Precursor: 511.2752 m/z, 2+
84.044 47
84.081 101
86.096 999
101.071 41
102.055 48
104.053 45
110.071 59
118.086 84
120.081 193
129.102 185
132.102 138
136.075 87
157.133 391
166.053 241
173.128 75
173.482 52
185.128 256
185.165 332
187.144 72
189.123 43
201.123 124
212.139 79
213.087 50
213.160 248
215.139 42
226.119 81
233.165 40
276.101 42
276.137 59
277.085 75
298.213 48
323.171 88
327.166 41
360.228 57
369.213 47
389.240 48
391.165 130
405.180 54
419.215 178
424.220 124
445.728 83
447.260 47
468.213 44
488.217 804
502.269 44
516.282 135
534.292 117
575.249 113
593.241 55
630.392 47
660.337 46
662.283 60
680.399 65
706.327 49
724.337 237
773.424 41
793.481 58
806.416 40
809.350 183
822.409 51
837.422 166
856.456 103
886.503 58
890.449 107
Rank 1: ALLGM(ox)MKEL (confidence 70%) or ALLGMM(ox)KEL (confidence 25%)
Too few site-determining ions to place the modification firmly.
Organism: Homo sapiens
Interpreted peaks for the first candidate:
m/z 132.102: y1
m/z 389.240: y3
m/z 724.337: y6
m/z 837.422: y7
m/z 419.215: y7^2
m/z 185.128: b2
m/z 298.213: b3
m/z 502.269: b5
m/z 890.449: b8
m/z 445.728: b8^2
m/z 660.337: y6-64
m/z 706.327: y6-18
m/z 773.424: y7-64
m/z 886.503: y8-64
m/z 157.133: a2
m/z 84.044: Imm-E-18
m/z 84.081: Imm-K-17
m/z 86.096: Imm-L/I
m/z 102.055: Imm-E
m/z 104.053: Imm-M
Probably mixed in: VLFSSPPQM(ox) (2+, m/z 511.26): y1 166.053, b2 213.160, b3 360.228, y3 391.165, b4 447.260, y4 488.217, b5 534.292, y5 575.249, y6 662.283, y7 809.350, b8 856.456

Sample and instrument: The biological source of the sample is Homo sapiens. Sample conditions: run type: fraction series; strain: SK-N-MC expressing HLA-A*02:01; material: cells; health: Ewing sarcoma; treatment: interferon gamma; dose: 100 IU/mL; time: 24 h; extract: HLA class I peptides (bb7.2 immunoprecipitation); fraction: 2. No protease step here; the peptides were measured undigested. The instrument was Orbitrap Fusion, and the fragmentation method was HCD.